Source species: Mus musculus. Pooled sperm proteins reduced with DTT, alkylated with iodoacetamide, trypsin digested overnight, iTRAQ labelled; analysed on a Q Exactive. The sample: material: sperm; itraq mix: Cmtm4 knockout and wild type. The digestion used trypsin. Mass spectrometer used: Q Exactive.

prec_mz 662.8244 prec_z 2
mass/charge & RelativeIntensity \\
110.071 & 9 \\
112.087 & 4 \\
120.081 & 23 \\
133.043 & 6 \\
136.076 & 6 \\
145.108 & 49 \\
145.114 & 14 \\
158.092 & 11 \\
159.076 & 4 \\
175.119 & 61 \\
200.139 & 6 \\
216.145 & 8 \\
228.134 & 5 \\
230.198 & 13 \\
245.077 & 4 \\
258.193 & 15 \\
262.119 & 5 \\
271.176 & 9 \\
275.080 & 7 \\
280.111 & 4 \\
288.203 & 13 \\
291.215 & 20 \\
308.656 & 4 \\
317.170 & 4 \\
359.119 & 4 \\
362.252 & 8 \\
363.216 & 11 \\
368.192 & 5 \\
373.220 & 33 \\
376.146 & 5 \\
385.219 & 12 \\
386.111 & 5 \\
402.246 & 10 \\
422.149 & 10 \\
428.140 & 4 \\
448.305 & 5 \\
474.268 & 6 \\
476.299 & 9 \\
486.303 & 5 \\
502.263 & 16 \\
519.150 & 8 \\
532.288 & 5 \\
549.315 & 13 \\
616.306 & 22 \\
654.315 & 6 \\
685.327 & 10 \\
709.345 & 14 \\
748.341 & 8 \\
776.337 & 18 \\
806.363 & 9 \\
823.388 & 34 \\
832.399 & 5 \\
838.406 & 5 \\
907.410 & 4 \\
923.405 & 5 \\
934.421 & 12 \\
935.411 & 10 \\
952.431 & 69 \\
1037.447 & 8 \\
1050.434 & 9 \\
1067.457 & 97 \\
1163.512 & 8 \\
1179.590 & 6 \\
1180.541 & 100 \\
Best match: [iTRAQ4plex]-IDENC[Carbamidomethyl]FNLR
Certainty: 0.99
Also possible: -
Chemical formula: C53[13C]3H89N16[15N]O18S | Calculated monoisotopic mass: 1323.6363 Da | From protein: Tektin-5 (Tekt5, G5E8A8) | Specificity: one end was not made by the enzyme | Order taken from the database: none
Explained peaks:
- 175.12: y1
- 288.20: y2
- 402.25: y3
- 549.32: y4
- 709.35: y5
- 823.39: y6
- 952.43: y7
- 1067.46: y8
- 258.19: b1
- 373.22: b2
- 502.26: b3
- 616.31: b4
- 776.34: b5
- 923.41: b6
- 1037.45: b7
- 158.09: y1-17
- 271.18: y2-17
- 385.22: y3-17
- 532.29: y4-17
- 806.36: y6-17
- 934.42: y7-18
- 935.41: y7-17
- 1050.43: y8-17
- 230.20: a1
- 474.27: a3
- 748.34: a5
- 654.32: parent-17^2
- 200.14: internal NL-28
- 228.13: internal NL
- 245.08: internal DE
- 262.12: internal FN
- 275.08: internal NC[Carbamidomethyl]
- 359.12: internal DEN
- 422.15: internal NC[Carbamidomethyl]F
- 519.15: internal DENC[Carbamidomethyl]
- 112.09: immonium R-17
- 120.08: immonium F
- 133.04: immonium C(cam)
- 145.11: cleaved tag